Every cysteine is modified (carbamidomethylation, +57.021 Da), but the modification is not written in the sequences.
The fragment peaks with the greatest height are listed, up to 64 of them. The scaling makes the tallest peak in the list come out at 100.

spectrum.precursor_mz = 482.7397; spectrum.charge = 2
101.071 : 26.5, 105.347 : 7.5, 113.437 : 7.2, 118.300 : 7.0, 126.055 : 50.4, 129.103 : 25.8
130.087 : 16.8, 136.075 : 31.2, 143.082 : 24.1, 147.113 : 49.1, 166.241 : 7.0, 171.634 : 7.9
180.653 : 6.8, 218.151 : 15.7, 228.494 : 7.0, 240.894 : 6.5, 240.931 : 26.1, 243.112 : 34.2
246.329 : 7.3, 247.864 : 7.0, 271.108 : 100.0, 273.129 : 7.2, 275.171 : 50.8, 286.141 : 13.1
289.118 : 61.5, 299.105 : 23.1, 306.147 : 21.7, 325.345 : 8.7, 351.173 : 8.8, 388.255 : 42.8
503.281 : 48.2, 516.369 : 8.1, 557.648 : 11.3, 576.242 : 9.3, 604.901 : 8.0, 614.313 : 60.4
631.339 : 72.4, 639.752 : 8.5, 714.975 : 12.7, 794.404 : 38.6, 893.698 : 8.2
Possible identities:
1. (+42.01)-QYQDLGAK (0.99)
PTMs: acetylation on the N-terminus
Formula: C42H65N11O15
Monoisotopic mass: 963.4662 Da
Matched intensity: 54%
Protein match: Mitochondrial inner membrane m-AAA protease component AFG3L2 (AFG3L2, Q9Y4W6)
Position in protein: 332-339
Peak annotations: 101.071 immonium Q; 129.103 y1-18; 130.087 y1-17; 136.075 immonium Y; 143.082 a1; 147.113 y1; 218.151 y2; 275.171 y3; 286.141 int. DLG; 306.147 a2; 388.255 y4; 503.281 y5; 614.313 y6-17; 631.339 y6; 794.404 y7

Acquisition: Biological source: Homo sapiens. Proteins were subjected to digestion with trypsin. Ions fragmented via HCD.